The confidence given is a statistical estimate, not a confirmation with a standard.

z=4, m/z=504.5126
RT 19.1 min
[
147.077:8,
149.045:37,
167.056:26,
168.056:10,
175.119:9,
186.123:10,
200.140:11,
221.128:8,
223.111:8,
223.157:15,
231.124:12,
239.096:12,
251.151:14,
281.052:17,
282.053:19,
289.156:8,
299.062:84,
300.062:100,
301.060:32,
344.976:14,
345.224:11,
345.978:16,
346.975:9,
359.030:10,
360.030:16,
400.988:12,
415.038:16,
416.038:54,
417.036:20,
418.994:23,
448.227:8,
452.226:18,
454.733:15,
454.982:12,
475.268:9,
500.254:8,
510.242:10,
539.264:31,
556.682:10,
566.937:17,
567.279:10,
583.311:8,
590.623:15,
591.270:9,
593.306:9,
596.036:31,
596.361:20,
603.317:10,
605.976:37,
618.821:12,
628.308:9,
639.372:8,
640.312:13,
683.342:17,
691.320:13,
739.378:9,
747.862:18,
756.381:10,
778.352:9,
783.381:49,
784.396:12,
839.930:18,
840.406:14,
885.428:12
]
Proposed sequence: AKHIAEEADRKYEEVAR (prob. 99%)
Elemental formula: C86H139N27O29; Precursor error: -0.9 ppm; Explained intensity: 23%; Bonds covered: 11 of 16; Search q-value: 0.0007; Observed mass: 2014.021 Da
Annotation: 175.119: y1; 200.140: b2; 345.224: y3; 454.733: y15^4+; 454.982: y15^4+ iso1; 500.254: parent-NH3^4+; 583.311: y9^2+; 590.623: b15^3+; 603.317: y5; 605.976: y15^3+; 618.821: y10^2+; 683.342: y11^2+; 747.862: y12^2+; 783.381: y13^2+; 839.930: y14^2+; 885.428: b15^2+

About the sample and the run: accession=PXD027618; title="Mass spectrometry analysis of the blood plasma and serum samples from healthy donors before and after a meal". The material is from Homo sapiens. No protease digestion was performed before the peptides were measured. Instrument: Q Exactive HF.